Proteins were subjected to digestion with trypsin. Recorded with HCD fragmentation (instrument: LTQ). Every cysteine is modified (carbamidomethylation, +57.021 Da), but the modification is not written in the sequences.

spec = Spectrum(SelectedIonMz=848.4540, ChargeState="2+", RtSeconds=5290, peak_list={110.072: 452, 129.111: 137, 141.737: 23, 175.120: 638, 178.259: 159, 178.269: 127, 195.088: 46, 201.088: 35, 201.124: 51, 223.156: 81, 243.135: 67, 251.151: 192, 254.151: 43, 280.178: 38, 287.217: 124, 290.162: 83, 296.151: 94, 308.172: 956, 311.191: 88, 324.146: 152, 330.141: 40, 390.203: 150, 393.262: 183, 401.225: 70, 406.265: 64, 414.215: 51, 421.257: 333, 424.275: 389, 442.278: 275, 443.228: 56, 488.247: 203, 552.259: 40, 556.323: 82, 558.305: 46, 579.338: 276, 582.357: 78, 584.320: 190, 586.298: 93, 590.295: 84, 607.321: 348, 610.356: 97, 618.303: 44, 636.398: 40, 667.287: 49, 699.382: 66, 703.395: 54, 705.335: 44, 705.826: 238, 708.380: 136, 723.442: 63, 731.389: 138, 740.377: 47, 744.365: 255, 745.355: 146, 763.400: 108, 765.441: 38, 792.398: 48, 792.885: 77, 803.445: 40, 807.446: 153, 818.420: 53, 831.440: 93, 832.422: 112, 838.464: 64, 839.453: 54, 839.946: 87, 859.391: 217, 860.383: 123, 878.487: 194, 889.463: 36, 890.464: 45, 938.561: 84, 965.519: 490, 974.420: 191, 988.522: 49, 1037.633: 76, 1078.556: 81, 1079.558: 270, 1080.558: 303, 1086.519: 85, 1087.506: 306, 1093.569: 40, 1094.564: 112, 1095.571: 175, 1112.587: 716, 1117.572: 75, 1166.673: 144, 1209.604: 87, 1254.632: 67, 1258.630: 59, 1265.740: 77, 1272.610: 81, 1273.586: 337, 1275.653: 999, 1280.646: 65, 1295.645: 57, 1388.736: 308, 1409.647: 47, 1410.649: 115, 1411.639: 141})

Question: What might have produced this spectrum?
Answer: LGHLYFSAVEHPAVR (confident, 99%)

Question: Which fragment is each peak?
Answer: 110.072 is imm H, 175.120 is y1, 195.088 is int GH, 223.156 is int HL-CO, 251.151 is int HL, 280.178 is a3, 290.162 is b3-H2O, 308.172 is b3, 393.262 is a4, 414.215 is int HLY, 421.257 is b4, 442.278 is y4, 556.323 is a5, 579.338 is y5, 584.320 is b5, 703.395 is a6, 708.380 is y6, 731.389 is b6, 763.400 is y13^2, 807.446 is y7, 818.420 is b7, 839.453 is p-H2O^2, 839.946 is p-NH3^2, 878.487 is y8, 889.463 is b8, 965.519 is y9, 988.522 is b9, 1095.571 is y10-NH3, 1112.587 is y10, 1117.572 is b10, 1254.632 is b11, 1258.630 is y11-NH3, 1275.653 is y11, 1388.736 is y12